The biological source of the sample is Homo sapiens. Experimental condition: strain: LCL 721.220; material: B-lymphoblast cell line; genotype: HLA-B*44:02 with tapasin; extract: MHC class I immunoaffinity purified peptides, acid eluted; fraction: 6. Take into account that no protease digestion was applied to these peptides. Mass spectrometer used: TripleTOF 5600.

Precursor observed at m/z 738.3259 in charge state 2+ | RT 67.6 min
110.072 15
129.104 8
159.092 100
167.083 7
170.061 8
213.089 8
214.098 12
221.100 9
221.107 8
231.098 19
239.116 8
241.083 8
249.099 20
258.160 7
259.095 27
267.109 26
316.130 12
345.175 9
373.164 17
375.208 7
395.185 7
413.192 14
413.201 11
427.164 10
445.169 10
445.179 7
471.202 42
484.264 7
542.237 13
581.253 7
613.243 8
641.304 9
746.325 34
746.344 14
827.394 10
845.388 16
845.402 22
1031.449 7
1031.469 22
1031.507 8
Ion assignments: y3 +HEW at 471.202, y5 +FQ at 746.325, y6 +V at 845.388, y7 +W at 1031.469, b2 +EE at 259.095, b3 +W at 445.169, y2-H2O at 316.130, y4-H2O at 581.253, y6-H2O at 827.394, b2-H2O at 241.083, b3-H2O at 427.164, b4-H2O at 613.243, a2 at 231.098, internal HE-H2O at 249.099, internal HE at 267.109, internal WW at 373.164, internal FQH at 413.192, internal FQHE at 542.237, immonium H at 110.072, immonium W at 159.092
Rank 1: EEWWVFQHEW (firm)
Modifications: none
Elemental formula: C73H86N16O18
Precursor error: +4.5 ppm
Source protein: Protein SFI1 homolog (SFI1, A8K8P3)
Protein's organism: Homo sapiens
Measured neutral mass: 1474.637 Da